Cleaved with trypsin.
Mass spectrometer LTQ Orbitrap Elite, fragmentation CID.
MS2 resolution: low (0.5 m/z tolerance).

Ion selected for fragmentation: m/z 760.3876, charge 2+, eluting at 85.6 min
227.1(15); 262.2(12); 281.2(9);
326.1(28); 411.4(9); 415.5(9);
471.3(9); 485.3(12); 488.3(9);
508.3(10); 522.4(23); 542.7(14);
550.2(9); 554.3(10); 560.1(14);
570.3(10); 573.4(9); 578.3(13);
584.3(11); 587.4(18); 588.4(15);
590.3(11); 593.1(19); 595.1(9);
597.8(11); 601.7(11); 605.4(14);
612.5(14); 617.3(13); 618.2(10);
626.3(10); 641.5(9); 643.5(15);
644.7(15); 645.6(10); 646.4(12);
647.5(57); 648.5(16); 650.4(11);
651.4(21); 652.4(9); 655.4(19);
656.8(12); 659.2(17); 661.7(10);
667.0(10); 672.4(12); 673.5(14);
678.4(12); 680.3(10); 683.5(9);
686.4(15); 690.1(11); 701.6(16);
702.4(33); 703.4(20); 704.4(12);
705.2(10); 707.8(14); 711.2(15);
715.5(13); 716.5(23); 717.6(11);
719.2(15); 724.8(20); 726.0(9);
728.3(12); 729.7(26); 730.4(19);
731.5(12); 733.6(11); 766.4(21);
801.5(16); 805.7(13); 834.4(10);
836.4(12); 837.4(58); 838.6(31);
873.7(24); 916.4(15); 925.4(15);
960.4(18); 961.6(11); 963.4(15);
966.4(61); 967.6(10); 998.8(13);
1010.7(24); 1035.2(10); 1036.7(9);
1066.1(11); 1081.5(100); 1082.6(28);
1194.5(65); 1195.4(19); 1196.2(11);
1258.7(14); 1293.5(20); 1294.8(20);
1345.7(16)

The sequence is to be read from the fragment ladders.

Converting the precursor at m/z 760.3876 (2+) to neutral mass gives 1518.761 Da.

y series from the C-terminal end, starting value H2O + H+ (19.018):
y2 262.2: +243.2 = possibly D + K/Q, or E + N, or G + W, or R + S
y4 522.4: +260.2 = possibly E + M, or F + L/I, or L/I + M(+15.99), or P + Y
y5 651.4: +129.0 = E
y6 766.4: +115.0 = D
y7 837.4: +71.0 = A
y8 966.4: +129.0 = E
y9 1081.5: +115.1 = D
y10 1194.5: +113.0 = L/I
Taking the last y ion from MH+ leaves 325.3 = unidentified residues

b ladder, starting at 1.007 for a proton, read from the N-terminus:
b2 227.1: +226.1 = possibly E + P, or L/I + L/I
b3 326.1: +99.0 = V
b5 554.3: +228.2 = possibly D + L/I, or E + V, or M + P, or N + N
b(n) 1258.7: +704.4 = unidentified residues
b(n) 1345.7: +87.0 = S
Delta (MH+ - H2O - last b): 156.1 = R

Sequence with mass gaps: [226.1]VLDEADE[260.2]SR. Read L as L or I.

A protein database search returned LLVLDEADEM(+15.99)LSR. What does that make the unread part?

The gap of 226.1 is LL, calculated 226.168.
The gap of 260.2 is M(+15.99)L, calculated 260.119.
Calculated mass 1518.760 Da; observed 1518.761 Da.

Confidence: 0.99
Ion assignments: 1081.5 [y9]; 1194.5 [y10]; 966.4 [y8]; 837.4 [y7]; 647.5 [y11^2]; 326.1 [b3]; 1082.6 [y9 isotope]; 522.4 [y4]; 651.4 [y5]; 766.4 [y6]; 1195.4 [y10 isotope]; 1345.7 [b12]; 227.1 [b2]; 1258.7 [b11]; 262.2 [y2]; 597.8 [y10^2]; 967.6 [y8 isotope]; 554.3 [b5]; 652.4 [y5 isotope]